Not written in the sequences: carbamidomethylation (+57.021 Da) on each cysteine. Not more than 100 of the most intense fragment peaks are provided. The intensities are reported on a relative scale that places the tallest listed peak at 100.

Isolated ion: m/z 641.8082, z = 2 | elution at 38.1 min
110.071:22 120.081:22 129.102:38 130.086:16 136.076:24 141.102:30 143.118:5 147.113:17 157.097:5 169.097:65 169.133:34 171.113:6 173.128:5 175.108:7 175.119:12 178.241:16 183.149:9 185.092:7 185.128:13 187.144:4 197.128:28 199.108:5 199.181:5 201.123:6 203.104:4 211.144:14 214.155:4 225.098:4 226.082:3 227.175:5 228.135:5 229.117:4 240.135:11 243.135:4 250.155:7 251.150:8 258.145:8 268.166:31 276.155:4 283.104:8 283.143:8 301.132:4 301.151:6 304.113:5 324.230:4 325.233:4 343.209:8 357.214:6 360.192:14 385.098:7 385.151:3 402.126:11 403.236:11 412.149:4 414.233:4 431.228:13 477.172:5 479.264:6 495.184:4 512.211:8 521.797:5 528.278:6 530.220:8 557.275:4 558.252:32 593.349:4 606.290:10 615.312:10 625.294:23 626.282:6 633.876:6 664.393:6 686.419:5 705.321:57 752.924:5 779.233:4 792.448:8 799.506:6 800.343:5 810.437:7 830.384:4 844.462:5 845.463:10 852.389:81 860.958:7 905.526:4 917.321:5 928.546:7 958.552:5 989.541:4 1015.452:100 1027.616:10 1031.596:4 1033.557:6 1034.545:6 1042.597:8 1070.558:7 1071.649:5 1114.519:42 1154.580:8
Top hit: APVYFFGN(-17.03)GAEK (0.70)
Precursor neutral mass: 1281.602 Da
Annotation: 147.113 = y1 | 276.155 = y2 | 558.252 = y6 | 705.321 = y7 | 852.389 = y8 | 1015.452 = y9 | 1114.519 = y10 | 606.290 = y11++ | 169.097 = b2 | 268.166 = b3 | 431.228 = b4 | 129.102 = y1-H2O | 130.086 = y1-NH3 | 258.145 = y2-H2O | 250.155 = b3-H2O | 141.102 = a2 | 403.236 = a4 | 169.133 = int PV-CO | 197.128 = int PV | 226.082 = int N(-17.03)GA | 283.104 = int GN(-17.03)GA | 360.192 = int PVY | 557.275 = int VYFF | 120.081 = imm F | 136.076 = imm Y

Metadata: The biological source of the sample is Prevotella intermedia ATCC 25611 = DSM 20706. Sample conditions: strain: ATCC 25611. Digestion was done with trypsin. Note that the data were acquired on Orbitrap Fusion Lumos with HCD fragmentation.